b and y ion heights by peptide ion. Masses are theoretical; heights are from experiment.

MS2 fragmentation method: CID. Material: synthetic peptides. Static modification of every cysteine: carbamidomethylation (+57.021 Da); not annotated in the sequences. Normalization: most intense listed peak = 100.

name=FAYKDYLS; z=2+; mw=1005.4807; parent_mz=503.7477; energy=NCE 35
#Product m/z | Abund [%] | Annotation
788.383 | 100 | y6
901.445 | 89 | b7
451.226 | 71 | b7^2+
219.113 | 29 | b2
625.319 | 14 | y5
382.197 | 7 | y3
394.695 | 5 | y6^2+
859.420 | 5 | y7
430.213 | 3 | y7^2+

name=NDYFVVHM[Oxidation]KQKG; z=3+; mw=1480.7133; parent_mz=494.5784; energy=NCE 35
#Product m/z | Abund [%] | Annotation
626.829 | 100 | y10^2+
545.297 | 55 | y9^2+
438.206 | 51 | b7^2+
471.763 | 44 | y8^2+
422.229 | 27 | y7^2+
684.342 | 20 | y11^2+
230.077 | 15 | b2
393.140 | 15 | b3
372.695 | 9 | y6^2+
460.288 | 6 | y4
703.848 | 5 | b11^2+
304.165 | 3 | y5^2+
166.600 | 2 | y3^2+
540.209 | 2 | b4
639.277 | 2 | b5
744.382 | 2 | y6
843.451 | 2 | y7
875.405 | 2 | b7
230.648 | 1 | y4^2+
607.323 | 1 | y5

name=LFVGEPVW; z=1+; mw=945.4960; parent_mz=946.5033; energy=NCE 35
#Product m/z | Abund [%] | Annotation
742.413 | 100 | b7
401.218 | 98 | y3
686.351 | 35 | y6
546.292 | 29 | b5
643.345 | 13 | b6
587.282 | 11 | y5
530.261 | 6 | y4
304.166 | 3 | y2
833.419 | 3 | y7
360.228 | 2 | b3

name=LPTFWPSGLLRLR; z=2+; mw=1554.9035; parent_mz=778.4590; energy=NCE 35
#Product m/z | Abund [%] | Annotation
911.578 | 100 | y8
721.917 | 69 | y12^2+
673.391 | 34 | y11^2+
622.867 | 29 | y10^2+
549.333 | 23 | y9^2+
645.340 | 23 | b5
1097.658 | 20 | y9
1381.799 | 18 | b12
456.293 | 12 | y8^2+
459.260 | 11 | b4
727.494 | 11 | y6
1268.715 | 11 | b11
634.861 | 9 | b11^2+
288.203 | 6 | y2
691.403 | 6 | b12^2+
742.392 | 6 | b6
814.526 | 6 | y7
1345.774 | 6 | y11
312.192 | 5 | b3
557.388 | 5 | y4
670.472 | 5 | y5
1244.726 | 5 | y10
444.304 | 3 | y3
999.530 | 2 | b9
1112.614 | 2 | b10

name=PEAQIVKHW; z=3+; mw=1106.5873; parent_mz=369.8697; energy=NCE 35
#Product m/z | Abund [%] | Annotation
505.775 | 100 | y8^2+
441.253 | 79 | y7^2+
205.097 | 51 | y1
452.256 | 43 | b8^2+
342.156 | 40 | y2
426.198 | 39 | b4
341.705 | 33 | y5^2+
569.319 | 33 | y4
227.103 | 30 | b2
470.251 | 28 | y3
539.282 | 27 | b5
285.163 | 18 | y4^2+
298.140 | 12 | b3
405.735 | 10 | y6^2+
682.404 | 10 | y5
766.446 | 10 | b7
638.351 | 6 | b6

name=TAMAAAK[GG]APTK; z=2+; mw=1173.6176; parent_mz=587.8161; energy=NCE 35
#Product m/z | Abund [%] | Annotation
501.774 | 100 | y9^2+
729.425 | 96 | y6
416.250 | 73 | y4
800.462 | 71 | y7
658.388 | 66 | y5
871.500 | 53 | y8
345.213 | 46 | y3
759.382 | 45 | b7
830.419 | 33 | b8
517.244 | 26 | b6
446.207 | 22 | b5
375.170 | 20 | b4
304.133 | 18 | b3
1002.540 | 11 | y9
1028.519 | 11 | b10
514.763 | 10 | b10^2+
436.253 | 6 | y8^2+
537.292 | 6 | y10^2+
329.698 | 5 | y5^2+
400.735 | 5 | y7^2+
173.092 | 4 | b2
248.160 | 2 | y2
464.239 | 2 | b9^2+
927.472 | 2 | b9

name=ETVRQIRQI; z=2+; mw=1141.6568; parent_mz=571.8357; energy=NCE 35
#Product m/z | Abund [%] | Annotation
507.314 | 100 | y8^2+
506.288 | 82 | b8^2+
442.259 | 56 | b7^2+
416.262 | 21 | y3
657.404 | 21 | y5
529.346 | 15 | y4
486.267 | 12 | b4
727.410 | 12 | b6
260.160 | 6 | y2
407.256 | 3 | y6^2+
456.791 | 3 | y7^2+
883.511 | 3 | b7

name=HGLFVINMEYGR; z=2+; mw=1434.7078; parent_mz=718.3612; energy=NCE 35
#Product m/z | Abund [%] | Annotation
1128.551 | 100 | y9
882.414 | 99 | y7
981.482 | 75 | y8
1241.635 | 59 | y10
769.330 | 56 | y6
1298.656 | 48 | y11
554.309 | 46 | b5
455.240 | 30 | b4
667.393 | 30 | b6
308.172 | 24 | b3
395.204 | 23 | y3
1041.519 | 18 | b9
655.287 | 15 | y5
524.246 | 12 | y4
912.476 | 8 | b8
781.436 | 6 | b7
1204.582 | 5 | b10
1261.603 | 4 | b11
649.832 | 3 | y11^2+
232.140 | 2 | y2
441.711 | 2 | y7^2+
564.779 | 2 | y9^2+
621.321 | 2 | y10^2+
631.305 | 2 | b11^2+

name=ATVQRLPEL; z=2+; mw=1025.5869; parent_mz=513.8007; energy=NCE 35
#Product m/z | Abund [%] | Annotation
669.404 | 100 | b6
358.197 | 80 | y3
448.253 | 50 | b8^2+
427.758 | 46 | y7^2+
755.441 | 21 | y6
627.382 | 16 | y5
383.732 | 11 | b7^2+
471.281 | 11 | y4
556.320 | 11 | b5
854.509 | 10 | y7
895.500 | 6 | b8
400.219 | 4 | b4
478.282 | 4 | y8^2+
173.092 | 3 | b2
766.457 | 2 | b7
261.145 | 1 | y2
378.224 | 1 | y6^2+

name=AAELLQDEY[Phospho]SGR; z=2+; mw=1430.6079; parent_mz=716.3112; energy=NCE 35
#Product m/z | Abund [%] | Annotation
806.272 | 100 | y6
1047.414 | 70 | y8
498.292 | 51 | b5
626.351 | 36 | b6
385.208 | 33 | b4
562.202 | 31 | y4
645.274 | 31 | y10^2+
691.245 | 29 | y5
934.330 | 25 | y7
580.753 | 21 | y9^2+
1160.498 | 21 | y9
319.172 | 18 | y3
1113.450 | 16 | b9
272.124 | 15 | b3
870.420 | 13 | b8
741.378 | 12 | b7
524.211 | 6 | y8^2+
680.793 | 6 | y11^2+
467.669 | 4 | y7^2+
1200.482 | 4 | b10
1257.504 | 4 | b11
232.140 | 2 | y2

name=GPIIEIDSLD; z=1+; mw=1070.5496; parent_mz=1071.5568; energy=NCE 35
#Product m/z | Abund [%] | Annotation
938.519 | 100 | b9
825.435 | 28 | b8
738.403 | 19 | b7
623.376 | 18 | b6
510.292 | 6 | b5
804.399 | 6 | y7
691.314 | 5 | y6
381.250 | 2 | b4
562.272 | 2 | y5

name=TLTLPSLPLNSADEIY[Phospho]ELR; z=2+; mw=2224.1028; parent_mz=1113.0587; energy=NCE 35
#Product m/z | Abund [%] | Annotation
898.927 | 100 | y15^2+
1499.678 | 72 | y12
955.469 | 22 | y16^2+
1796.847 | 20 | y15
1005.993 | 10 | y17^2+
750.343 | 8 | y12^2+
1175.498 | 6 | y9
1289.541 | 6 | y10
660.275 | 5 | y4
726.440 | 5 | b7
1017.429 | 5 | y7
1088.466 | 4 | y8
773.359 | 3 | y5
1402.625 | 3 | y11
1612.762 | 3 | y13
1699.794 | 3 | y14
806.885 | 2 | y13^2+
1323.715 | 2 | b13
417.246 | 1 | y3
429.271 | 1 | b4
613.356 | 1 | b6
936.576 | 1 | b9
1050.619 | 1 | b10
1137.651 | 1 | b11
1565.842 | 1 | b15

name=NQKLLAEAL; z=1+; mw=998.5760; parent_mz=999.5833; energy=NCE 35
#Product m/z | Abund [%] | Annotation
868.489 | 100 | b8
797.452 | 66 | b7
668.409 | 36 | b6
597.372 | 26 | b5
757.482 | 17 | y7
484.288 | 16 | b4
371.204 | 3 | b3
629.387 | 3 | y6
885.540 | 2 | y8